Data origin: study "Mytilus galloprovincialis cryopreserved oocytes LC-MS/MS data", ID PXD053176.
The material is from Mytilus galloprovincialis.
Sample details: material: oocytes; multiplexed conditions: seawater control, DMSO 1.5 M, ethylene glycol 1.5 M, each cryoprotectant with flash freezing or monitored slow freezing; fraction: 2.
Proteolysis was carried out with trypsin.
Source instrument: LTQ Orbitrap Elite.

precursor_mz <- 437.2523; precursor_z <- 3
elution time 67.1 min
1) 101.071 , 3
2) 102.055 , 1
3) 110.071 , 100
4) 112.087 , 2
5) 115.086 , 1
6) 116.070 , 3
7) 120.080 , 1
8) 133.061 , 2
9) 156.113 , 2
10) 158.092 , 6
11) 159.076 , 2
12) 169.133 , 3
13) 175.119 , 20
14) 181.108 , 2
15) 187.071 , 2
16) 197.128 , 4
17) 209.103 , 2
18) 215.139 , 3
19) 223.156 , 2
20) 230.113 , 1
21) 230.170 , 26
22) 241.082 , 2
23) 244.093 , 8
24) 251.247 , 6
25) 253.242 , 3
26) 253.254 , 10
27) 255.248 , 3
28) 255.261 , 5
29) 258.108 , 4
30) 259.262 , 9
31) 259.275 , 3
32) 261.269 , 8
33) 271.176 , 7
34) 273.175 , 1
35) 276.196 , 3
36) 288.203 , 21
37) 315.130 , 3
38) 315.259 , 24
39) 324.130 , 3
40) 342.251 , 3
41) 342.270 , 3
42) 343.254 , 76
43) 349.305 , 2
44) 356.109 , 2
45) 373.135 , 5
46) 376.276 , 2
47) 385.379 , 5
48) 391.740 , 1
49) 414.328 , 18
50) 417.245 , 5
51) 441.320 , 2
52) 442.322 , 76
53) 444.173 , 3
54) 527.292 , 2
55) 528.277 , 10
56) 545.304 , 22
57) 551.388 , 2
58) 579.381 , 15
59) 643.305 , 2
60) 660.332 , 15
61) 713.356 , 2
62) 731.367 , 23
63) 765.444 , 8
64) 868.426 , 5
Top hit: (tmt)-LVHADQEIR
Probability: 0.99
Chemical formula: C54[13C]4H97N16[15N]O17
Mass error: -0.2 ppm
Explained intensity: 85%
Bond coverage: 8 of 8
Annotation: 110.07 = imm(H), 442.32 = b2, 343.25 = b1, 230.17 = cleaved tag, 315.26 = a1, 731.37 = y6, 545.30 = y4, 288.20 = y2, 175.12 = y1, 414.33 = a2, 660.33 = y5, 579.38 = b3, 528.28 = y4-NH3, 244.09 = int DQ, 765.44 = b5, 271.18 = y2-NH3, 158.09 = y1-NH3, 868.43 = y7, 417.25 = y3, 373.14 = int DQE, 258.11 = int QE, 315.13 = int ADQ, 444.17 = int ADQE, 324.13 = int HAD, 101.07 = imm(Q), 181.11 = int HA-CO, 551.39 = a3, 209.10 = int HA, 643.31 = y5-NH3, 713.36 = y6-H2O, 187.07 = int AD, 527.29 = y4-H2O, 159.08 = int AD-CO, 112.09 = imm(R-NH3), 102.06 = imm(E), 230.11 = int QE-CO